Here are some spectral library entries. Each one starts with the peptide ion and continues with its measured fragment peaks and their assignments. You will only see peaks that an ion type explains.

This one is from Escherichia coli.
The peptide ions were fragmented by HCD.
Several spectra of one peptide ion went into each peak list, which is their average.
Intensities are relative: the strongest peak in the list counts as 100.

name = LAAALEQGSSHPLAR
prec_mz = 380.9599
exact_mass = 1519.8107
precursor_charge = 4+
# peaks
	110.07|49.73% [imm H]
	157.13|54.20% [a2]
	158.09|16.31% [y1-NH3]
	175.12|98.73% [y1]
	185.13|51.51% [b2]
	214.12|13.66% [internal AAA]
	229.13|63.87% [y2-NH3]
	246.16|11.53% [y2]
	256.17|41.28% [b3]
	299.21|18.05% [a4]
	327.20|25.00% [b4]
	359.24|17.42% [y3]
	456.29|100.00% [y4]
Estimated confidence: secure

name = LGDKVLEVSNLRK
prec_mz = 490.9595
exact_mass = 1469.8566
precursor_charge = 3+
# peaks
	102.06|20.26% [imm E]
	129.10|100.00% [y1-H2O]
	130.09|20.61% [y1-NH3]
	143.12|16.69% [a2]
	147.11|32.69% [y1]
	171.11|16.92% [b2]
	185.17|10.13% [internal VL-CO]
	213.16|7.01% [internal VL]
	215.14|10.31% [internal LE-CO]
	243.13|5.82% [internal LE]
	244.13|9.46% [internal DK]
	303.21|10.10% [y2]
	309.19|22.05% [y5 2+]
	343.20|5.45% [internal DKV]
	358.73|17.30% [y6 2+]
	378.22|7.34% [b7 2+]
	400.22|22.19% [internal GDKV]
	414.24|15.08% [b4]
	416.30|11.99% [y3]
	453.27|12.02% [y12 3+]
	471.27|8.67% [b9 2+]
	479.79|7.59% [y8 2+]
	485.31|8.31% [a5]
	495.30|8.62% [b5-H2O]
	513.31|28.54% [b5]
	529.33|8.50% [y9 2+]
	530.34|30.69% [y4]
	593.38|9.84% [y10 2+]
	600.35|14.79% [y5-NH3]
	617.38|98.78% [y5]
	626.39|13.72% [b6]
	650.89|8.59% [y11 2+]
	670.39|7.70% [y12-H2O 2+]
	670.89|7.96% [y12-NH3 2+]
	679.40|47.39% [y12 2+]
	699.41|6.99% [y6-NH3]
	716.44|37.67% [y6]
	755.43|46.90% [b7]
	845.49|27.15% [y7]
	854.50|6.49% [b8]
	958.57|31.84% [y8]
	1057.64|10.91% [y9]
Estimated confidence: secure